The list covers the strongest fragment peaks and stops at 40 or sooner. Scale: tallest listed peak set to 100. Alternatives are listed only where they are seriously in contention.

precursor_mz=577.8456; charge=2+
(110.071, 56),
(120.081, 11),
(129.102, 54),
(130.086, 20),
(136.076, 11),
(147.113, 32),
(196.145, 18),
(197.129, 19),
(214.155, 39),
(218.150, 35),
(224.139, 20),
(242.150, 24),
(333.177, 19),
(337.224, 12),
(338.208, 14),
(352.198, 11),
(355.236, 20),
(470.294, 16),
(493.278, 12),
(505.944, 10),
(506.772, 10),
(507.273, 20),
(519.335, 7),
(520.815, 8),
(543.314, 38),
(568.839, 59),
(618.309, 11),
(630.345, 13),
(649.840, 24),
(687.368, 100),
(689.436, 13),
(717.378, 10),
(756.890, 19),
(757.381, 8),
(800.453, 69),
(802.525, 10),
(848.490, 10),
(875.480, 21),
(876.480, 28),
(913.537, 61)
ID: QLLLGSPLGEK (99%)
Mods: none; Molecular formula: C52H91N13O16; Calculated mass: 1153.6707 Da; Intensity explained: 60%; Cleavages seen: 7 of 10; Protein: Tex-like protein (Celly_1727, F0RBC9); Observed mass: 1153.677 Da; Order taken from the database: Q1-L2, P7-L8, G9-E10
Identified fragments: y(1)-H2O (129.102), y(1)-NH3 (130.086), y(1) (147.113), a(2) (214.155), b(2)-H2O (224.139), b(2) (242.150), y(3) (333.177), b(3)-H2O (337.224), b(3)-NH3 (338.208), b(3) (355.236), y(5) (543.314), parent-H2O²⁺ (568.839), y(6) (630.345), y(7) (687.368), y(8) (800.453), y(9) (913.537)

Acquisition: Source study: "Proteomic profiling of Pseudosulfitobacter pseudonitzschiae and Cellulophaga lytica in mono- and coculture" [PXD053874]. The study's record names Cellulophaga lytica and Pseudosulfitobacter pseudonitzschiae. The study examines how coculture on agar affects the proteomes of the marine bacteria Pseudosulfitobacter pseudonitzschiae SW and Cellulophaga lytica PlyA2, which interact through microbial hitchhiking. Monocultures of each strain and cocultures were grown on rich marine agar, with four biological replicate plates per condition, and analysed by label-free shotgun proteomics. Recorded for this sample: material: cells from agar colonies; medium: RMAR agar (1.2% agar). Enzyme: trypsin. Peptides were fragmented with HCD and the spectra were recorded on Orbitrap Exploris 480.